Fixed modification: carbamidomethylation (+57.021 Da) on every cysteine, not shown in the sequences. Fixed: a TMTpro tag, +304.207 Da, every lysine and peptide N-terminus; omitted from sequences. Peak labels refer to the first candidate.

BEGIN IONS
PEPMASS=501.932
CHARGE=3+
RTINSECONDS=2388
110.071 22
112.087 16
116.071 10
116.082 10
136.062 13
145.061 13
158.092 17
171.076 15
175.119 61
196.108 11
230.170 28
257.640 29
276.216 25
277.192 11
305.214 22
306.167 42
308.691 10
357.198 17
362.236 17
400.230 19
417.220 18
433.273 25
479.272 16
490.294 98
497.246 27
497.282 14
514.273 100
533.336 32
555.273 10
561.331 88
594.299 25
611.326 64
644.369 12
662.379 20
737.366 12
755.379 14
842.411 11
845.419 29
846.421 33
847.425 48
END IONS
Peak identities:
ion	m/z
y4	417.22
y5	514.27
y5++	257.64
y6	611.33
y6++	306.17
y8	755.38
y9	842.41
b1	362.24
b2	433.27
b3	490.29
b4	561.33
b5	662.38
y5-NH3	497.25
y6-NH3	594.30
y8-H2O	737.37
b5-H2O	644.37
a4	533.34
internal SG	145.06
internal PPAGR	479.27
immonium R-NH3	112.09
whole tag	305.21
Top candidate: GAGATSGSPPAGRN
How sure: confident
Lower-ranked matches: n/a
Molecular formula: C55[13C]7H103N19[15N]2O22
Theoretical neutral mass: 1502.7762 Da
Share of listed intensity explained: 63%
Bonds covered: 9 of 13
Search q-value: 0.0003
From protein: Methylated-DNA--protein-cysteine methyltransferase (MGMT, P16455)
Position in protein: 194-207
Order not fixed by the main ion series: G7-S8, A11-N14

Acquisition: The sample comes from Homo sapiens. The enzyme used for digestion was trypsin. Note that the data were acquired on Orbitrap Exploris 480 with HCD fragmentation.